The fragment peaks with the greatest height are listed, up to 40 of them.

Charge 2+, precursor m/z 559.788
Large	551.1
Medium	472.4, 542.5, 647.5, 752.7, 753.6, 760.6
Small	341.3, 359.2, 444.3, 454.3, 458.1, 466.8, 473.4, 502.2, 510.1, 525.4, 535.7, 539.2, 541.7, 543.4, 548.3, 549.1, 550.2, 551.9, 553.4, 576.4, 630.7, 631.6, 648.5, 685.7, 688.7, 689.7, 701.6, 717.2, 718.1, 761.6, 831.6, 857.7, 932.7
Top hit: ADTAIANSLDK
Certainty: 0.99
Calculated mass: 1117.5615 Da
Share of listed intensity explained: 61%
Measured neutral mass: 1117.561 Da
Residues whose order the peaks leave open: A1-D2, N7-L9, D10-K11
Fragment annotation: precursor-H2O^2 = 551.1 | y6 = 647.5 | y7 = 760.6 | b5 = 472.4 | y5 = 576.4 | y6 M+1 = 648.5 | b6 = 543.4 | y7 M+1 = 761.6 | y8 = 831.6 | b4-H2O = 341.3 | b5-H2O = 454.3 | y9 = 932.7 | b6-H2O = 525.4 | b4 = 359.2 | b5 M+1 = 473.4 | b9 = 857.7

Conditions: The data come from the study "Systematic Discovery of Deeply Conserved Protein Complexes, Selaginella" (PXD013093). The sample under study is from Selaginella moellendorffii. Conditions of this sample: run type: fraction series; material: green tissue; extract: native protein extract, size exclusion chromatography; fraction: SEC fraction 20. Peptides were produced with trypsin as the protease. Instrument: Orbitrap Fusion Lumos. Fragment tolerance: 0.5 m/z.